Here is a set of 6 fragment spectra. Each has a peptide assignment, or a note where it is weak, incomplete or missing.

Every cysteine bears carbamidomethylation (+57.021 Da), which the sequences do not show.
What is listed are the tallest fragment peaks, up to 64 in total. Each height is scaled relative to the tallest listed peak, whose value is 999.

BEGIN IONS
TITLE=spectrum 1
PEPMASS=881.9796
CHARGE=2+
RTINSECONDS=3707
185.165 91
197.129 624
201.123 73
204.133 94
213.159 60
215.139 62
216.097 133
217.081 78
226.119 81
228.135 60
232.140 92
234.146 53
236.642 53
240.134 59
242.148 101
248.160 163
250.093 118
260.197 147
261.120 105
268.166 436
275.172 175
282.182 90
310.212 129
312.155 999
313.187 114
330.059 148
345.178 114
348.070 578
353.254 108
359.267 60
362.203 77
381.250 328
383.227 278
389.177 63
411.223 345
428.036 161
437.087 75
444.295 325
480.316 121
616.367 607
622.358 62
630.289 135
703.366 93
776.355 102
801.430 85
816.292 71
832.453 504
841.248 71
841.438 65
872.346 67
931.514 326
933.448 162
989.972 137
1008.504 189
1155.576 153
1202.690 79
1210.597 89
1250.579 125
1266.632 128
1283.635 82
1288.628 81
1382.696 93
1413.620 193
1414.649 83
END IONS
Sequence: APVIVQFSNGGASFIAGK [probable, 90%]
Modified residues: none
Mass error: +1.9 ppm
Cleavages seen: 8 of 17
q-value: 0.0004
Order not fixed by the main ion series: A1-V3, S8-A12, S13-I15, G17-K18
Interpreted peaks:
mz,ion
204.133,y2
268.166,b3
275.172,y3
353.254,a4
381.250,b4
480.316,b5
622.358,y6
1008.504,y11
1155.576,y12
1266.632,y13-NH3
1283.635,y13
1382.696,y14

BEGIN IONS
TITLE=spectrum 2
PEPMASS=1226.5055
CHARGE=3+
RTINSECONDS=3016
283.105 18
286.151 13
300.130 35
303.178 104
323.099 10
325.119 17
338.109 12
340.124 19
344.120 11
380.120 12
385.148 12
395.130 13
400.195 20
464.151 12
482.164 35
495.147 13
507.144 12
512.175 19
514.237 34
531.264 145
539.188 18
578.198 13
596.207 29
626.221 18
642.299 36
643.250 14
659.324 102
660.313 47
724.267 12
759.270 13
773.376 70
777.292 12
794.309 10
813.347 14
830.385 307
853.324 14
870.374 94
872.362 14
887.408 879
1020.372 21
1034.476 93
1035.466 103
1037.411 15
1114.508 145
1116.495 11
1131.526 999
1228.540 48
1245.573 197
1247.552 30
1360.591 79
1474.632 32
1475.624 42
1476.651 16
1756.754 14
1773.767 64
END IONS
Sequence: NGGGSGSGGYNEGNSGGGQYFGGGQNDNPFGGNQNNQR [probable, 90%]
Modified residues: none
Mass error: +0.4 ppm
Cleavages seen: 14 of 37
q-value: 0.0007
Order not fixed by the main ion series: N1-Y10, N11-E12, G13-F21, G22-Q25, Q37-R38
Interpreted peaks:
mz,ion
286.151,y2-NH3
300.130,int GQN
303.178,y2
344.120,int NDN
400.195,y3-NH3
514.237,y4-NH3
531.264,y4
642.299,y5-NH3
659.324,y5
773.376,y6
777.292,b10-NH3
794.309,b10
813.347,y7-NH3
830.385,y7
870.374,y8-NH3
887.408,y8
1020.372,b12-NH3
1034.476,y9
1037.411,b12
1114.508,y10-NH3
1131.526,y10
1228.540,y11-NH3
1245.573,y11
1360.591,y12
1474.632,y13
1475.624,y13 isotope
1756.754,y17-NH3
1773.767,y17

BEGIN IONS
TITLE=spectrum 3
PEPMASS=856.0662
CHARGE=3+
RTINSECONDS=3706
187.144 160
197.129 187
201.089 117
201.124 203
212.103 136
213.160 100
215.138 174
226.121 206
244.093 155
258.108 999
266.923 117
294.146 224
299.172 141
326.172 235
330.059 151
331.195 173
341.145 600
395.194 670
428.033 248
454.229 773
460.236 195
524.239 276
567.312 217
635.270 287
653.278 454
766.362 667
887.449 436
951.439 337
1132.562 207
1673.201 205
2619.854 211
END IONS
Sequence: GAEITISASGADENDALNALEETM(+15.99)K [probable, 90%]
Modified residues: oxidation on M24
Mass error: +0.6 ppm
Cleavages seen: 8 of 24
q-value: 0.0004
Order not fixed by the main ion series: G1-E3, I4-G10, A11-L17, N18-A19, M24-K25
Interpreted peaks:
mz,ion
187.144,int IT-CO
197.129,int IT-H2O
201.124,int IS
215.138,int IT
244.093,int EN
258.108,b3
294.146,y2
299.172,int ALN
331.195,y3-CH4SO
395.194,y3
454.229,b5-H2O
460.236,y4-CH4SO
524.239,y4
567.312,b6-H2O
635.270,y5-H2O
653.278,y5
766.362,y6
887.449,b10
951.439,y8

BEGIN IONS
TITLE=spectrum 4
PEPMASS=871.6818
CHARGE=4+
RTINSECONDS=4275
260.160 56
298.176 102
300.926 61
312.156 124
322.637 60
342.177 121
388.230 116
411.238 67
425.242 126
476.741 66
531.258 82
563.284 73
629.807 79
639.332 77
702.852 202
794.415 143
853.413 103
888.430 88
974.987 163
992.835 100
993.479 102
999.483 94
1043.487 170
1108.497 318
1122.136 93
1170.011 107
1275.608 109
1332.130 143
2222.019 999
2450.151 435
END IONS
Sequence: VNPLSPVDLVIDHSVTVDRFGDDEAFEENVR [possible, 60%]
Interpreted peaks:
mz,ion
312.156,int PVD
388.230,y3
425.242,int PVDL
993.479,y8
999.483,y17(2+)
1108.497,y9
2222.019,y19
2450.151,y21

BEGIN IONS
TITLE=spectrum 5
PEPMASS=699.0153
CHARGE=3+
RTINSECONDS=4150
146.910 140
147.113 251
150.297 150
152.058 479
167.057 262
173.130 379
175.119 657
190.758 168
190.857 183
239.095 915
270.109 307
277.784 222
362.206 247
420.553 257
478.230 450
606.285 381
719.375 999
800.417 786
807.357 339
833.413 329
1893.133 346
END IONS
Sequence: AESIGQLSTDIFNIQTSDR [probable, 90%]
Modified residues: none
Mass error: +0.5 ppm
Cleavages seen: 5 of 18
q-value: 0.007
Order not fixed by the main ion series: A1-F12, T16-D18
Interpreted peaks:
mz,ion
175.119,y1
270.109,b3-H2O
478.230,y4
606.285,y5
719.375,y6
833.413,y7

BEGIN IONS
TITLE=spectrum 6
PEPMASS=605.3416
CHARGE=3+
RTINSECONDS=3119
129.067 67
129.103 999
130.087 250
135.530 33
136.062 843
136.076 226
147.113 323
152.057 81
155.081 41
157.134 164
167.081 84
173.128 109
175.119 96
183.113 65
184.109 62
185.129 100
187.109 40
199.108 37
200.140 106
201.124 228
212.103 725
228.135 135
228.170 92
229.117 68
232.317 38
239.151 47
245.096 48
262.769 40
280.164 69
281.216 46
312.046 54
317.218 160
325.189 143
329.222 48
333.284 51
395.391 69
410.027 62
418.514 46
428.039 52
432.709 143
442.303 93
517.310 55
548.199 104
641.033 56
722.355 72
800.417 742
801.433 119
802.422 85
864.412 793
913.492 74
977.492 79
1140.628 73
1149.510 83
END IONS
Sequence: IAPNITVKIPM(+15.99)TSDGLK [probable, 85%]
Modified residues: oxidation on M11
Mass error: +0.6 ppm
Cleavages seen: 5 of 16
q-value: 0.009
Order not fixed by the main ion series: I1-A2, P3-K8, P10-D14, G15-L16
Interpreted peaks:
mz,ion
129.103,y1-H2O
130.087,y1-NH3
147.113,y1
157.134,a2
185.129,b2
317.218,y3
325.189,int PNI
432.709,y8(2+)
442.303,int ITVK
548.199,int PM(+15.99)TSD
800.417,y8-CH4SO
864.412,y8
913.492,y9-CH4SO
977.492,y9

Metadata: Enzyme: trypsin.